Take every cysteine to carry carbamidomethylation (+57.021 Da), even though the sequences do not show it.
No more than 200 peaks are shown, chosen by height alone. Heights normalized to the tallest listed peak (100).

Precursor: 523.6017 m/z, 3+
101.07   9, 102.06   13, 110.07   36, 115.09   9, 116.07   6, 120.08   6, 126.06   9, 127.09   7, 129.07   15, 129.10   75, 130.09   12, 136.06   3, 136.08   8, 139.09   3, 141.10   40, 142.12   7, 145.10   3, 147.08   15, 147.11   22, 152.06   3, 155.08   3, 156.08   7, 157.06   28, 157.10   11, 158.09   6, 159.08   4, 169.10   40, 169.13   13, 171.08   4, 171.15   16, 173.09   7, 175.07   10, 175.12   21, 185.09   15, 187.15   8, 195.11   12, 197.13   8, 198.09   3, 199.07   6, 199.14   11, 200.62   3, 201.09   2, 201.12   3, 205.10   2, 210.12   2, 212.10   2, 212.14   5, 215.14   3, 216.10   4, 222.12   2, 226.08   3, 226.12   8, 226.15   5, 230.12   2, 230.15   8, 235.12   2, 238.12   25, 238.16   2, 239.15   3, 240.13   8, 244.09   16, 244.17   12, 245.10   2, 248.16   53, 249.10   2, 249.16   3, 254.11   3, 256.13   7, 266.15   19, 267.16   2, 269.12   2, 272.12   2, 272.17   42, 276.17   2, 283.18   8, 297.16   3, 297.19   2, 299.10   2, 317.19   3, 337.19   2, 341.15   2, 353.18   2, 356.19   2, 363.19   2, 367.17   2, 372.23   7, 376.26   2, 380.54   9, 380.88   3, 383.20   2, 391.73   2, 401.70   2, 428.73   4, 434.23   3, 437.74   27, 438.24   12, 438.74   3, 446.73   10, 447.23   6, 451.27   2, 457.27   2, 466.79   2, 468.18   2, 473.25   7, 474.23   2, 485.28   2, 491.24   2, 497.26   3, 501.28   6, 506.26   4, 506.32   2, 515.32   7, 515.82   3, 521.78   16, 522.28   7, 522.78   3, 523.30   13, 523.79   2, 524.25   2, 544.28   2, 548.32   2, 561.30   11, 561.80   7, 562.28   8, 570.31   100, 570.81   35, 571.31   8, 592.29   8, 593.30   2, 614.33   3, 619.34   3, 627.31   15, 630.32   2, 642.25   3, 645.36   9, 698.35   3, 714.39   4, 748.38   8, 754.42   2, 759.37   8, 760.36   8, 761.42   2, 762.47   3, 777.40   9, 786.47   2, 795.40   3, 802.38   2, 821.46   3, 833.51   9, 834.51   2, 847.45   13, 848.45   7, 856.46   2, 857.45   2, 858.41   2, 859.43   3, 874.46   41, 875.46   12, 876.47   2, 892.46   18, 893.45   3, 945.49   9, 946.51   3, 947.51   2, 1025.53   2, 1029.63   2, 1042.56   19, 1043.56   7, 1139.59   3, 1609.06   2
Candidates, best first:
- SSSPAPPAPGKTQDTK [99%]
Chemical formula: C66H109N19O25 | Theoretical neutral mass: 1567.7842 Da | Precursor mass error: -0.6 ppm | Share of listed intensity explained: 50% | Cleavages seen: 11 of 15 | Protein: 2-isopropylmalate synthase (leu-4, Q7SFM2) | Position in protein: 465-480 | Species: Neurospora crassa | Measured neutral mass: 1567.783 Da | Residues the ladder does not order: S3-A5, G10-K11
Ion assignments: 101.07 [imm. Q] | 116.07 [y2-NH3 2+] | 129.10 [y1-H2O] | 130.09 [y1-NH3] | 147.08 [a2] | 147.11 [y1] | 157.06 [b2-H2O] | 173.09 [y3-H2O 2+] | 175.07 [b2] | 226.12 [int(APG)] | 230.15 [y2-H2O] | 238.12 [int(SPA-H2O)] | 244.09 [b3-H2O] | 245.10 [b3-H2O isotope] | 248.16 [y2] | 249.16 [y2 isotope] | 254.11 [int(SSP-H2O)] | 256.13 [int(SPA)] | 266.15 [int(PAP)] | 267.16 [int(PAP) isotope] | 272.12 [int(SSP)] | 283.18 [int(PGK)] | 337.19 [int(APPA)] | 341.15 [b4-H2O] | 363.19 [y3] | 428.73 [y8-H2O 2+] | 437.74 [y8 2+] | 438.24 [y8 2+ isotope] | 438.74 [y8 2+ 2nd isotope] | 451.27 [int(PAPGK)] | 473.25 [y9 2+] | 491.24 [y4] | 521.78 [y10 2+] | 522.28 [y10 2+ isotope] | 522.78 [y10 2+ 2nd isotope] | 548.32 [int(PPAPGK)] | 561.30 [y11-H2O 2+] | 561.80 [y11-H2O 2+ isotope] | 570.31 [y11 2+] | 570.81 [y11 2+ isotope] | 571.31 [y11 2+ 2nd isotope] | 592.29 [y5] | 593.30 [y5 isotope] | 627.31 [int(PGKTQD)] | 777.40 [y7] | 856.46 [y8-H2O] | 857.45 [y8-NH3] | 874.46 [y8] | 875.46 [y8 isotope] | 876.47 [y8 2nd isotope] | 945.49 [y9] | 1025.53 [y10-NH3] | 1042.56 [y10] | 1043.56 [y10 isotope] | 1139.59 [y11]

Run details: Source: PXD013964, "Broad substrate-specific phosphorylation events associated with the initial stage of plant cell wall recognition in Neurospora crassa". Taxonomy: Neurospora crassa. Recorded for this sample: strain: FGSC 2489; genotype: wild type; medium: Vogel's salts, pre-grown on 2% sucrose; treatment: D-xylose; dose: 2 mM; time: 2 minute. The peptides result from digestion with trypsin. Measurements were performed with Q Exactive as the instrument.